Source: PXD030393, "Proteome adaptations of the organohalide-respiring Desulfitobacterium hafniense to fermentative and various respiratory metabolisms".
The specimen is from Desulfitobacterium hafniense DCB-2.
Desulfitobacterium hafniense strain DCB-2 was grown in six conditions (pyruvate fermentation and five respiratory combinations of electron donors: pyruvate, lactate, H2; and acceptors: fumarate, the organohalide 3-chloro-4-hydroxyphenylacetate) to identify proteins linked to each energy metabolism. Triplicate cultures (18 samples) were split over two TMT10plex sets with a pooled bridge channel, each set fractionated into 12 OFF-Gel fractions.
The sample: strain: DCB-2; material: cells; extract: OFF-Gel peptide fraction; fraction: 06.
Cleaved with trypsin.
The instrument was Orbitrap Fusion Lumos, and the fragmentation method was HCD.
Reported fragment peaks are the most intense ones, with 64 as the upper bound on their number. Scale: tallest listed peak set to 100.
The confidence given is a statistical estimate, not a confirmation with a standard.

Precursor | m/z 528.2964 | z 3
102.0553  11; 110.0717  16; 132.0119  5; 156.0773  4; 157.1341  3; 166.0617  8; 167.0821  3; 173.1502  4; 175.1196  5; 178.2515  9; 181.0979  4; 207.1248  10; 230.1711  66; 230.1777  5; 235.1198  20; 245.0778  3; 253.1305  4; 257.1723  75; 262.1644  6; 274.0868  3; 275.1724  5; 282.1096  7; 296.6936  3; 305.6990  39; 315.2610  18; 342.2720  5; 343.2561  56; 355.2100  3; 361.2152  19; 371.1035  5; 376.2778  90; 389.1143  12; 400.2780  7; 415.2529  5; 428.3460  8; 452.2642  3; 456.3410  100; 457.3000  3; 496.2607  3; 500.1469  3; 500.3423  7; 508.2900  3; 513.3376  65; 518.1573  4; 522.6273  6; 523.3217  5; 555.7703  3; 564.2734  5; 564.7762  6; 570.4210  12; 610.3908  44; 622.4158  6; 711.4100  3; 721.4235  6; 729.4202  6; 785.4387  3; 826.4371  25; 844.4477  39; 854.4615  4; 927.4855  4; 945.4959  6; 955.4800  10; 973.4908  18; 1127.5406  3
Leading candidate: [TMT6plex]-ILP[Oxidation]C[Carbamidomethyl]DEPHK[TMT6plex]
Posterior probability: 90%
Chemical formula: C64[13C]8H117N15[15N]2O20S | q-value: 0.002 | Precursor neutral mass: 1581.867 Da | Order taken from the database: P3-C4
Interpreted peaks:
102.06  imm E
110.07  imm H
207.12  internal PH-CO
230.17  whole tag
235.12  internal PH
245.08  internal DE
257.17  y2++
274.09  internal P[Oxidation]C[Carbamidomethyl]
305.70  y3++
315.26  a1
343.26  b1
361.22  y4-H2O++
376.28  y1
389.11  internal P[Oxidation]C[Carbamidomethyl]D
428.35  a2
456.34  b2
513.34  y2
518.16  internal P[Oxidation]C[Carbamidomethyl]DE
564.27  y7++
564.78  y7++ 13C
610.39  y3
711.41  b4-H2O
721.42  y4-H2O
729.42  b4
826.44  b5-H2O
844.45  b5
854.46  y5
945.50  a6
955.48  b6-H2O
973.49  b6
1127.54  y7